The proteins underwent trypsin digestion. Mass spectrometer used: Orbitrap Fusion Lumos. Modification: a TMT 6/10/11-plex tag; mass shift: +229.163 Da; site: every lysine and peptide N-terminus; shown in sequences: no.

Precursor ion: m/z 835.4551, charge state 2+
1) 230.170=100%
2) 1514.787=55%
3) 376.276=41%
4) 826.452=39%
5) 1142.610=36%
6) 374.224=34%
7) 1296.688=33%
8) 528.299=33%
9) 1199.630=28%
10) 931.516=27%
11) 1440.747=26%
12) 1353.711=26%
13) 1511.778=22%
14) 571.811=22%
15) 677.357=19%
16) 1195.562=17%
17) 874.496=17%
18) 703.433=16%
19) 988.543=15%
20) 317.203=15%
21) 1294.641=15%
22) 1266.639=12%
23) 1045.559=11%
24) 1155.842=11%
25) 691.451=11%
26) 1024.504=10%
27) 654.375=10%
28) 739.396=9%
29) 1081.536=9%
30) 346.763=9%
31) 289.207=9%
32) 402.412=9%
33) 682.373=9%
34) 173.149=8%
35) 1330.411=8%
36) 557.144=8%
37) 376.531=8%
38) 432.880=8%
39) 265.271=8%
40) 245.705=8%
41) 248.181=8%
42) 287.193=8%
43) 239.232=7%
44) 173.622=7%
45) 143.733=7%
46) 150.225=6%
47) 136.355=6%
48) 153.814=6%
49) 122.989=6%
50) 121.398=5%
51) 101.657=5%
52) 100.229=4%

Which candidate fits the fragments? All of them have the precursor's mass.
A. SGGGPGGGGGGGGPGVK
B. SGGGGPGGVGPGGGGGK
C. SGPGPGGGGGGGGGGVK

Best fit: C
Count of matched b and y ions: 8 for A, 7 for B and 20 for C.

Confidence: almost certain, 99%
Fragment annotation:
* 230.170 = whole tag
* 289.207 = a1
* 317.203 = b1
* 374.224 = b2
* 376.276 = y1
* 528.299 = b4
* 571.811 = y13²⁺
* 654.375 = a6
* 677.357 = y16²⁺
* 682.373 = b6
* 703.433 = y6
* 739.396 = b7
* 826.452 = parent-H2O²⁺
* 874.496 = y9
* 931.516 = y10
* 988.543 = y11
* 1024.504 = b12
* 1045.559 = y12
* 1142.610 = y13
* 1195.562 = b15
* 1199.630 = y14
* 1266.639 = a16
* 1294.641 = b16
* 1296.688 = y15
* 1353.711 = y16